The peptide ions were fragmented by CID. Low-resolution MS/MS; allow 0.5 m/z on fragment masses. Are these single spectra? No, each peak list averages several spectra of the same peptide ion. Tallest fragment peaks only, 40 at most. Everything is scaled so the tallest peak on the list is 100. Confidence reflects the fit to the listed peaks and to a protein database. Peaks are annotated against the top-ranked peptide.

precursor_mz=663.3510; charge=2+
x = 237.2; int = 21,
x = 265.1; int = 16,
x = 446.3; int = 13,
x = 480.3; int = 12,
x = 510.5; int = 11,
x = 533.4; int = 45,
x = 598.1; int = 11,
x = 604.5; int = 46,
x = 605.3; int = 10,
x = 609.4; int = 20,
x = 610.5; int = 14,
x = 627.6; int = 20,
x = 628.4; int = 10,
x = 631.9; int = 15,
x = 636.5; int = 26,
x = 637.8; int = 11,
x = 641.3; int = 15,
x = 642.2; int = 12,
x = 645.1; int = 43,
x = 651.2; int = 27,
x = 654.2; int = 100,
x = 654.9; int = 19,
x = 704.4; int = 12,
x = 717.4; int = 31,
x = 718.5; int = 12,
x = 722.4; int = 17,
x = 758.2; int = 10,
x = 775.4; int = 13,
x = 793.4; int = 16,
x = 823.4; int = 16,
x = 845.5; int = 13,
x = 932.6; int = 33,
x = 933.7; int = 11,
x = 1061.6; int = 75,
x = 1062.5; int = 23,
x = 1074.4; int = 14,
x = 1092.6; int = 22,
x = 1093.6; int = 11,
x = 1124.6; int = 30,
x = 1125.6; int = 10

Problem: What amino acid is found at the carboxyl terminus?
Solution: Lysine, symbol K.

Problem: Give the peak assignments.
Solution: 446.3 = y4+, 533.4 = y5+ +S, 604.5 = y6+ +A, 717.4 = y7+ +L, 845.5 = y8+ +Q, 932.6 = y9+ +S, 1061.6 = y10+ +E, 265.1 = b2+ +TY, 609.4 = b5+ +ESQ, 722.4 = b6+ +L, 793.4 = b7+ +A, 1092.6 = b10+ +SLV, 704.4 = b6-H2O+, 775.4 = b7-H2O+, 237.2 = a2+, 654.2 = precursor-H2O++, 718.5 = y7+ M+1, 933.7 = y9+ M+1, 1062.5 = y10+ M+1, 1093.6 = b10+ M+1

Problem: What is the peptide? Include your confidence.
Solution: TYESQLASLVSK (firm)